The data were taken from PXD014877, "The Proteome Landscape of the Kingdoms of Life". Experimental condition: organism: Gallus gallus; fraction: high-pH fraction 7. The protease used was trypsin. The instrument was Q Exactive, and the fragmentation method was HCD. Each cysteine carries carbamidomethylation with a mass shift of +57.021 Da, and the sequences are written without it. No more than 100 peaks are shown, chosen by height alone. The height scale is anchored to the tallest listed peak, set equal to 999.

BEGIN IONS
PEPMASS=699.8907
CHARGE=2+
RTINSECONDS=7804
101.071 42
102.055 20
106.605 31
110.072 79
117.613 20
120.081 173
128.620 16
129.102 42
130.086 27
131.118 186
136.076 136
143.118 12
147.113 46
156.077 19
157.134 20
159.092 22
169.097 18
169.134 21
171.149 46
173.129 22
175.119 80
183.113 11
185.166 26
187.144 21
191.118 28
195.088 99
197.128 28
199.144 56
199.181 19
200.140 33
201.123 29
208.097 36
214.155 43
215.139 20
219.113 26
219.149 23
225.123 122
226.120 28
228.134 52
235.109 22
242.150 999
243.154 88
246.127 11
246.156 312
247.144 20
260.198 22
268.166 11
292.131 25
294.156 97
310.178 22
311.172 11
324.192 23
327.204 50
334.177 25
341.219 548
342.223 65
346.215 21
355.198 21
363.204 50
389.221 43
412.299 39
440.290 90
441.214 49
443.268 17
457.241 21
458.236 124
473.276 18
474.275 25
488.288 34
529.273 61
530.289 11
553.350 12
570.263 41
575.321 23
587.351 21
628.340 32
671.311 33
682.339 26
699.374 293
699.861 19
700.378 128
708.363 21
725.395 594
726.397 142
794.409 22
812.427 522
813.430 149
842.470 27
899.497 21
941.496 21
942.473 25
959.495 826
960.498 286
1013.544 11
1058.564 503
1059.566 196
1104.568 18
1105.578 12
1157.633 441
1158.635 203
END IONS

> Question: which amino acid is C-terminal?
Arginine, written R.

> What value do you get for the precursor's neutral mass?
1397.767 Da, from (m/z − 1.00728) × 2.

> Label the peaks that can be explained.
y1 175.119, y2 246.156, y4 458.236, y5 529.273, y6 628.340, y7 725.395, y7++ 363.204, y8 812.427, y9 959.495, y10 1058.564, y11 1157.633, b2 242.150, b3 341.219, b4 440.290, b5 587.351, y4-NH3 441.214, y7-NH3 708.363, y8-H2O 794.409, y9-NH3 942.473, b2-NH3 225.123, b3-NH3 324.192, a2 214.155, internal-AP 169.097, internal-PV-CO 169.134, internal-VV-CO 171.149, internal-PV 197.128, internal-VV 199.144, internal-QV-CO 200.140, internal-VF-CO 219.149, internal-QV 228.134, internal-FS 235.109, internal-VF 247.144, internal-PVA 268.166, internal-QVV 327.204, internal-VFS 334.177, internal-VVF 346.215, internal-SPVA 355.198, internal-QVVF 474.275, Imm-Q 101.071, Imm-F 120.081, b2 13C 243.154, b3 13C 342.223, y7 13C 726.397, y8 13C 813.430, y9 13C 960.498, y10 13C 1059.566, y11 13C 1158.635

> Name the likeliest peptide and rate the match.
1. LQVVFSPVAPDAR (very strong, 99%)

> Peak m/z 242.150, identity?
At m/z 242.150 the ion is b2, which denotes the first 2 residues (LQ), charge 1+.

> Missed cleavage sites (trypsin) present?
None present.

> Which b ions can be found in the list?
b2, b3, b4 and b5.